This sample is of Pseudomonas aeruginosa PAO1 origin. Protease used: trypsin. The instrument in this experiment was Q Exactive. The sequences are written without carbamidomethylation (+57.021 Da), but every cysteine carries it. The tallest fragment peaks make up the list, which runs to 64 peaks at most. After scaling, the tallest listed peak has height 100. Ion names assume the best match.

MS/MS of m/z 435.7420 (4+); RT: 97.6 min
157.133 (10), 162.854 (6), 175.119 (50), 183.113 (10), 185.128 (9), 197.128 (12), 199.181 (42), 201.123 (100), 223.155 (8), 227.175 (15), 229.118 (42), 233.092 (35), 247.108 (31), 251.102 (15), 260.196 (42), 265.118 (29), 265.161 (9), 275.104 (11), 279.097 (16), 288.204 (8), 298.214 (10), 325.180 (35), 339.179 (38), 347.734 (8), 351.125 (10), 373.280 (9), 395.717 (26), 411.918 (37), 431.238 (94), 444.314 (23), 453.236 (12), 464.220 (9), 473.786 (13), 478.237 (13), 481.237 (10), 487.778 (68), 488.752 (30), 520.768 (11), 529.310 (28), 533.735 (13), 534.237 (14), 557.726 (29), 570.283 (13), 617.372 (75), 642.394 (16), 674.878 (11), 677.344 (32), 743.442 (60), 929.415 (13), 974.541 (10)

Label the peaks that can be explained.
y(2) at 260.196 | y(3) at 373.280 | y(4) at 444.314 | y(6)^2 at 347.734 | y(11)^2 at 617.372 | y(11)^3 at 411.918 | b(2) at 229.118 | a(2) at 201.123 | precursor-H2O^4 at 431.238 | internal-IAL at 298.214 | internal-PNRTAH at 677.344

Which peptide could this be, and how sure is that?
VEYDPNRTAHIALLK - 0.99

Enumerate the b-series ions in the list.
b2.

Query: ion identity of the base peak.
The signal at m/z 201.123 is annotated a(2): the first 2 residues (VE), charge 1+, minus CO.

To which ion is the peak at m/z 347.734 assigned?
Ion: y(6)^2. m/z: 347.734. Corresponds to the last 6 residues (HIALLK), charge 2+.